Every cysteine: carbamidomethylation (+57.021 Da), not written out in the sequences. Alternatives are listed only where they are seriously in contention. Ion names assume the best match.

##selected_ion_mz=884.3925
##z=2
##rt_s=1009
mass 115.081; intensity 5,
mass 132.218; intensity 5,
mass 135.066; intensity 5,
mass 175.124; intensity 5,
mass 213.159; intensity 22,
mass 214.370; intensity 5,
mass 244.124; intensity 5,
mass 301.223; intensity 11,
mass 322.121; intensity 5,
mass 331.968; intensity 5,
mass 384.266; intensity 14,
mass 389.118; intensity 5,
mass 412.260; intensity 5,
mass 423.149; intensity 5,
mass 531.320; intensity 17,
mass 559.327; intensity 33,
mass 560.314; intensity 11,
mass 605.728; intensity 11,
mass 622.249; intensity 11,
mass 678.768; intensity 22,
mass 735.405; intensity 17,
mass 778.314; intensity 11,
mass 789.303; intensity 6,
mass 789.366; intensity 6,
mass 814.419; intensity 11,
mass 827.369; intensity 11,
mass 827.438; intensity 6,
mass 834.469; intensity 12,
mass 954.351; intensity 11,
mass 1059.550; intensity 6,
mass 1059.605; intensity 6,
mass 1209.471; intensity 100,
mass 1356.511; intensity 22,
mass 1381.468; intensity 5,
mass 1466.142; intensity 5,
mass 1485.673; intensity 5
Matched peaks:
- 1209.471: y11
- 559.327: b5
- 213.159: b2
- 678.768: y12^2+
- 1356.511: y12
- 622.249: y5
- 778.314: y14^2+
- 954.351: y8
- 412.260: b4
Candidate peptides:
* VIAQFPGTGCDGECTR (0.90)
Chemical formula: C72H114N22O26S2; Calculated mass: 1766.7716 Da; Matched intensity: 54%; Neutral mass: 1766.770 Da; Order not fixed by the main ion series: V1-I2, A3-Q4, P6-T8, G9-D11, G12-R16

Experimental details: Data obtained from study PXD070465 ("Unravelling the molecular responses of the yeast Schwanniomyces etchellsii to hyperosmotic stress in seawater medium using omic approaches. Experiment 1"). Experimental condition: organism: Schwanniomyces etchellsii; strain: CECT 11406; material: yeast cells. The protein sample was treated with trypsin for digestion. Acquisition was done on TripleTOF 6600+.